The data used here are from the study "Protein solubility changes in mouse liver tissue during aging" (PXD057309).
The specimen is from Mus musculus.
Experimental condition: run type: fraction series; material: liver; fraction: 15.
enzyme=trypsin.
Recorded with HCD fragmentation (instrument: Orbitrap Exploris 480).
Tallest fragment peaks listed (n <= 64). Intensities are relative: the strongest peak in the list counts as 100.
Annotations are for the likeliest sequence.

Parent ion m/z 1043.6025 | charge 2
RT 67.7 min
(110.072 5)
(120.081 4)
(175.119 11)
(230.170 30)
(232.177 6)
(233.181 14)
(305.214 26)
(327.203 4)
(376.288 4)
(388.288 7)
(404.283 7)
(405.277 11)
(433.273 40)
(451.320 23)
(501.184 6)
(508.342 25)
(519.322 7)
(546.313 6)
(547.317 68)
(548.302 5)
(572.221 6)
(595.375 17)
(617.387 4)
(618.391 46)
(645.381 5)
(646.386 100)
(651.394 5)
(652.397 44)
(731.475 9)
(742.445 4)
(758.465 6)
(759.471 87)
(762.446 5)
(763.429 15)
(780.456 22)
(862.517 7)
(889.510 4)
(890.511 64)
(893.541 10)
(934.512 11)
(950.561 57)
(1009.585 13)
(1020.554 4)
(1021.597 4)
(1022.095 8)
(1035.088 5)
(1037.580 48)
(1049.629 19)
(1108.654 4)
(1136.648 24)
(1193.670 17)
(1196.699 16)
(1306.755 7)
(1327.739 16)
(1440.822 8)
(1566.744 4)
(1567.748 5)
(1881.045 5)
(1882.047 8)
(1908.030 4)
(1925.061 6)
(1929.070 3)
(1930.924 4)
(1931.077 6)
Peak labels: y1 = 451.32; y2 = 508.34; y3 = 595.38; y4 = 652.40; y5 = 780.46; y6 = 893.54; y7 = 950.56; y8 = 1049.63; y9 = 1196.70; y10 = 1327.74; y11 = 1440.82; b1 = 433.27; b2 = 547.32; b3 = 646.39; b4 = 759.47; b5 = 890.51; b6 = 1037.58; b7 = 1136.65; b8 = 1193.67; b9 = 1306.76; y5-H2O = 762.45; y5-NH3 = 763.43; b4-NH3 = 742.45; b6-NH3 = 1020.55; a1 = 405.28; a2 = 519.32; a3 = 618.39; a4 = 731.48; a5 = 862.52; a6 = 1009.59; a7 = 1108.65; precursor-NH3++ = 1035.09; internal NVI = 327.20; immonium F = 120.08; intact tag = 305.21
Best hit: [TMTpro]-QNVIMFVGLQGSGK[TMTpro]
Confidence: 99%
Lower-ranked matches: none
Mods: a TMTpro tag on the N-terminus and a TMTpro tag on K14; Matched intensity: 82%; Bond coverage: 13 of 13; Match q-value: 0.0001